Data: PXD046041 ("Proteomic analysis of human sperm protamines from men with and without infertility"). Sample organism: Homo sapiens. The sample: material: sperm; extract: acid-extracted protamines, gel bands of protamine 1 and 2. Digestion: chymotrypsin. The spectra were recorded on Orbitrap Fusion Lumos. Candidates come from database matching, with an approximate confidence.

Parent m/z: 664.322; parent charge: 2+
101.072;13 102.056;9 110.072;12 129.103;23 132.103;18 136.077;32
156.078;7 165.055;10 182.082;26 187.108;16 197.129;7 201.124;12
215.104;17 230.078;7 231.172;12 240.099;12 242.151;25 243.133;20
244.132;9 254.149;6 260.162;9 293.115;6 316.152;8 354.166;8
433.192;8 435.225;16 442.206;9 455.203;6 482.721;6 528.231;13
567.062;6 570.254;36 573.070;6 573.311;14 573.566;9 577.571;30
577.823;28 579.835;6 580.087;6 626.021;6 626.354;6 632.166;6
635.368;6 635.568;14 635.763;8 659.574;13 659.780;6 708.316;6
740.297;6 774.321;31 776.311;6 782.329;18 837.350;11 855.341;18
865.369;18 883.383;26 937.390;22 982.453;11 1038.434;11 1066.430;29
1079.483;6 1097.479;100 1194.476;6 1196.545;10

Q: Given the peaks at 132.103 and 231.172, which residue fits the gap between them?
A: The interval measures 99.069 and matches valine (V), residue mass 99.068.

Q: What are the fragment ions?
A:
1097.48 b10
570.25 b5
883.38 b8
865.37 b8-H2O
132.10 y1
782.33 b7
528.23 internal PDTVD
231.17 y2
982.45 b9
1196.55 b11
316.15 internal DTV
433.19 b8-H2O²⁺
482.72 b9-H2O²⁺

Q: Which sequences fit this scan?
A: {"KNPDDPDTVDVI": "very high, 99%"}

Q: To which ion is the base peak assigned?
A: The peak at m/z 1097.479 is the ion b10, which here means the first 10 residues (KNPDDPDTVD), charge 1+.

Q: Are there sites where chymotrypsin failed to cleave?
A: No missed sites.

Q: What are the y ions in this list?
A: y1 and y2.

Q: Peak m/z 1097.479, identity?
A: The ion b10 accounts for m/z 1097.479: the first 10 residues (KNPDDPDTVD), charge 1+.